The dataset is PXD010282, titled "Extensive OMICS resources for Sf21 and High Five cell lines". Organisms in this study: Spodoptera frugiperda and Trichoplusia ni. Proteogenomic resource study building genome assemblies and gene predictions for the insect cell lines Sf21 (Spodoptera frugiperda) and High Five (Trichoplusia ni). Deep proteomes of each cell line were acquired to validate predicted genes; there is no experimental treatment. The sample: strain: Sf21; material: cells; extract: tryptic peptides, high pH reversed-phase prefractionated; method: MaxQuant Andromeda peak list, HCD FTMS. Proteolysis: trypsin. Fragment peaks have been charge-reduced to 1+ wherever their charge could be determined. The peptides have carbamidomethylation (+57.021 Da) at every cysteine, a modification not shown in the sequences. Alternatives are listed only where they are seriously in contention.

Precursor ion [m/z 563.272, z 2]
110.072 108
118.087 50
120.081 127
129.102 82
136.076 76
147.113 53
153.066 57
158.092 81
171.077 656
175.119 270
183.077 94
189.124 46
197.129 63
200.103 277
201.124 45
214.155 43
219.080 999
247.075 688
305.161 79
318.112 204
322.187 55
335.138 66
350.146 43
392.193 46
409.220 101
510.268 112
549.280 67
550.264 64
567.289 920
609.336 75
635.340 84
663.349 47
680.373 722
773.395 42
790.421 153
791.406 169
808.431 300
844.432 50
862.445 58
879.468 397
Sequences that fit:
* DMAQLGTSFR, probability 99%
Mods: none; Formula: C47H76N14O16S; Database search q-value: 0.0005; Neutral mass: 1124.529 Da; Residues whose order the peaks leave open: D1-M2
Marked peaks: y1 +R at 175.119; y2 +F at 322.187; y3 +S at 409.220; y4 +T at 510.268; y5 +G at 567.289; y6 +L at 680.373; y7 +Q at 808.431; y8 +A at 879.468; b2 +DM at 247.075; b3 +A at 318.112; y1-NH3 at 158.092; y2-NH3 at 305.161; y3-NH3 at 392.193; y5-H2O at 549.280; y5-NH3 at 550.264; y6-NH3 at 663.349; y7-H2O at 790.421; y7-NH3 at 791.406; y8-NH3 at 862.445; a2 at 219.080; int. AQ at 200.103; F immonium at 120.081